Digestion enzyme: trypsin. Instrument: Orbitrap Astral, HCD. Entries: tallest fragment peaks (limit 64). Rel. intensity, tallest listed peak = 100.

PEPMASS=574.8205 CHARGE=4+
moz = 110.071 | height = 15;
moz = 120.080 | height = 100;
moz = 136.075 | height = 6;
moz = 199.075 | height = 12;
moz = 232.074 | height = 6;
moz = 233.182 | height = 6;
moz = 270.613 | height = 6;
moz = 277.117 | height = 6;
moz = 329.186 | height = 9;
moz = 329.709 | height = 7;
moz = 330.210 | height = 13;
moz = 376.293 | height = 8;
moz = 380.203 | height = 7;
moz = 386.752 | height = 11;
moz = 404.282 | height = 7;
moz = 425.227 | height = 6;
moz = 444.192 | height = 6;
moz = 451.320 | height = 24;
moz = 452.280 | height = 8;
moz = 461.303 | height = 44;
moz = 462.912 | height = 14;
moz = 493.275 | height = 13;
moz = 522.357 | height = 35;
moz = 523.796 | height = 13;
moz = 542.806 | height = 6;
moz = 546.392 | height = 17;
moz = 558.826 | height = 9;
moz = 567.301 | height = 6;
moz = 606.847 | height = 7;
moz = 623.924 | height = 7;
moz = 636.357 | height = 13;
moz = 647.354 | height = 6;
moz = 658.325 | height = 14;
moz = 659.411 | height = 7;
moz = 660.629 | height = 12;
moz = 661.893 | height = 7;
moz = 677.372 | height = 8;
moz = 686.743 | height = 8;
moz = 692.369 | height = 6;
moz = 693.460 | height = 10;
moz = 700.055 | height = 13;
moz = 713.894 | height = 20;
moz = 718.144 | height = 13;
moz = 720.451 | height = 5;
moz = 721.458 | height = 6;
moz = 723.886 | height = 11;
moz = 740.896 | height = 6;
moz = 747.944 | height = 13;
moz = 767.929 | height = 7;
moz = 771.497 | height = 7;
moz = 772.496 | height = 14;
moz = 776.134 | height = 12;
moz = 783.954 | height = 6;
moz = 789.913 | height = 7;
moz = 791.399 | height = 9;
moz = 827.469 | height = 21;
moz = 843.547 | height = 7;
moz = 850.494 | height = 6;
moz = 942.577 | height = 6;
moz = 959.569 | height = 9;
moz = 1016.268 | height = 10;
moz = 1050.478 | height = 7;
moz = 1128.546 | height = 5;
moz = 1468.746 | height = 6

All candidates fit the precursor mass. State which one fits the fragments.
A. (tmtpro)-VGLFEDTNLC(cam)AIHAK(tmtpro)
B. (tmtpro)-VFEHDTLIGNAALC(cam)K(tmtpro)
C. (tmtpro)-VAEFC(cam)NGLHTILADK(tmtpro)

A fits best.

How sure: 0.99
Fragment assignments:
| m/z | ion |
|---|---|
| 120.08 | imm(F) |
| 461.30 | b2 |
| 522.36 | y2 |
| 451.32 | y1 |
| 546.39 | a3 |
| 110.07 | imm(H) |
| 772.50 | y4 |
| 330.21 | y3^2 |
| 723.89 | y10^2 |
| 386.75 | y4^2 |
| 693.46 | a4 |
| 558.83 | y7^2 |
| 376.29 | a1 |
| 404.28 | b1 |
| 659.41 | y3 |
| 277.12 | int FE |
| 232.07 | int C(cam)A |
| 850.49 | b5 |
| 721.46 | b4 |